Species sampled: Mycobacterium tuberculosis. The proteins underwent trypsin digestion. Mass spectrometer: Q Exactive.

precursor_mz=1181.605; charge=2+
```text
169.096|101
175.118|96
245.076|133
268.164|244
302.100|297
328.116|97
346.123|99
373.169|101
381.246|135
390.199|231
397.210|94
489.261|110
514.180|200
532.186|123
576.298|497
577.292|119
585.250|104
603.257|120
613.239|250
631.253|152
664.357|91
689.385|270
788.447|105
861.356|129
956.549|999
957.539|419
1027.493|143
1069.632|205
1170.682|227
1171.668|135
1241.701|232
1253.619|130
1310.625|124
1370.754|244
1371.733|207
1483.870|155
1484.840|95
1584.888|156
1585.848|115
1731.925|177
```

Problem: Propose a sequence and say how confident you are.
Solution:
  ETDEGVFTLEATLPAVISVNEK - secure, 99%

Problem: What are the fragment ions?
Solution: y3 390.199 | y4 489.261 | y5 576.298 | y6 689.385 | y7 788.447 | y9 956.549 | y10 1069.632 | y11 1170.682 | y12 1241.701 | y13 1370.754 | y15 1584.888 | y16 1731.925 | b3 346.123 | b5 532.186 | b6 631.253 | y3-NH3 373.169 | b3-H2O 328.116 | b5-H2O 514.180 | b6-H2O 613.239 | b8-H2O 861.356 | a6 603.257 | internal PA 169.096 | internal DE 245.076 | internal PAV 268.164 | internal DEG 302.100

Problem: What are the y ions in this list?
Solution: y3, y4, y5, y6, y7, y9, y10, y11, y12, y13, y15 and y16.

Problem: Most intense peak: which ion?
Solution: That peak, m/z 956.549, is y9: the last 9 residues (PAVISVNEK), charge 1+.